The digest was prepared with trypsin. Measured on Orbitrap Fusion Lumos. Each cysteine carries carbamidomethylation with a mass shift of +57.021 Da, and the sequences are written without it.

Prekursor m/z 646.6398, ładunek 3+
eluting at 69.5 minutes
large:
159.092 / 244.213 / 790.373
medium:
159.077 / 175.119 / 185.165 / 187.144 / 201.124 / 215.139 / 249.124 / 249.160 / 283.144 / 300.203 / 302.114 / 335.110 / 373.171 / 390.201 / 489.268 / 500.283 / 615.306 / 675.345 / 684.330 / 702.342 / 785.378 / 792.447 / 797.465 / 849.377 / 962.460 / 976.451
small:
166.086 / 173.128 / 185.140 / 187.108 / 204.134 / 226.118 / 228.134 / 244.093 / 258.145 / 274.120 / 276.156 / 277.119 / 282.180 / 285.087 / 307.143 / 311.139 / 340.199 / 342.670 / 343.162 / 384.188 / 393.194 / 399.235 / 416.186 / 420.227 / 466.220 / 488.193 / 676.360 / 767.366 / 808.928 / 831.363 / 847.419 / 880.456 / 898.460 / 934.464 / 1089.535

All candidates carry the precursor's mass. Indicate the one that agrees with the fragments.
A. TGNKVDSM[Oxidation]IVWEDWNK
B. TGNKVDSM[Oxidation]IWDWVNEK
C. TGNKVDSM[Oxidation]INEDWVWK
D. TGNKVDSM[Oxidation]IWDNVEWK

Choice B, TGNKVDSM[Oxidation]IWDWVNEK. Matching the b and y ions to the spectrum gives 8 for A, 13 for B, 8 for C and 10 for D.

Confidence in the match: confident, 99%
Annotated peaks: 159.092 Imm-W; 790.373 y6; 976.451 y7; 390.201 y3; 675.345 y5; 849.377 b8; 489.268 y4; 302.114 WD internal; 785.378 b8-CH4SO; 702.342 b7; 962.460 b9; 684.330 b7-H2O; 159.077 b2; 373.171 y3-NH3; 500.283 b5; 615.306 b6; 1089.535 y8; 258.145 y2-H2O; 831.363 b8-H2O; 276.156 y2; 416.186 b8-H2O^2; 488.193 WDW internal; 274.120 WD-CO internal; 244.093 NE internal; 342.670 b7-H2O^2; 384.188 b4-NH3; 898.460 b9-CH4SO; 343.162 b7-NH3^2; 399.235 GNKV internal; 934.464 a9